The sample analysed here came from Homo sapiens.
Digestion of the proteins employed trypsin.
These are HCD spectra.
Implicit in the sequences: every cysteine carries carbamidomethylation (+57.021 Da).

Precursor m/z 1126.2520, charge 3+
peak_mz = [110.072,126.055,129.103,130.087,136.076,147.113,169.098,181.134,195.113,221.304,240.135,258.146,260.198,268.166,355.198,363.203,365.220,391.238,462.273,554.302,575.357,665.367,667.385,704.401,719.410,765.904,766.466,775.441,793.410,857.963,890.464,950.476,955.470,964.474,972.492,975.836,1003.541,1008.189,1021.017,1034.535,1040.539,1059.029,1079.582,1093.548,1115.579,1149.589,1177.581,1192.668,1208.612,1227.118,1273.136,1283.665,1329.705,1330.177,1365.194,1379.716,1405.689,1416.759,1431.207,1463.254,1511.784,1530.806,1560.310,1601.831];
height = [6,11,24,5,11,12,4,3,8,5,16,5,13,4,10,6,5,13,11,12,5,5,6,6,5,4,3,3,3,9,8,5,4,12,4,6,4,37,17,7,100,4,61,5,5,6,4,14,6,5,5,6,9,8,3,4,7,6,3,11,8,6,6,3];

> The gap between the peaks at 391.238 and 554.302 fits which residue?
With a residue mass of 163.063, tyrosine (Y) matches the gap of 163.064.

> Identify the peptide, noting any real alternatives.
KEPPPAVLEADLTEGDLANSHLPSEVLYMLK
Est. probability: 0.99

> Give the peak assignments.
110.072 (immonium H); 129.103 (y1-H2O); 130.087 (y1-NH3); 136.076 (immonium Y); 147.113 (y1); 169.098 (b3-H2O(2+)); 195.113 (internal-PP); 240.135 (b2-H2O); 258.146 (b2); 260.198 (y2); 268.166 (internal-PAV); 355.198 (b3); 363.203 (internal-PPPA); 365.220 (internal-PPAV); 391.238 (y3); 462.273 (internal-PPPAV); 554.302 (y4); 575.357 (internal-PPPAVL); 665.367 (y11(2+)); 667.385 (y5); 719.410 (b7); 765.904 (y13(2+)); 857.963 (y15(2+)); 972.492 (b19-NH3(2+)); 1008.189 (y28(3+)); 1040.539 (y29(3+)); 1059.029 (y19(2+)); 1079.582 (y9); 1115.579 (y20(2+)); 1149.589 (b22(2+)); 1192.668 (y10); 1208.612 (y22(2+)); 1273.136 (y23(2+)); 1416.759 (y12); 1463.254 (y27(2+)); 1511.784 (y28(2+)); 1530.806 (y13); 1560.310 (y29(2+)); 1601.831 (y14)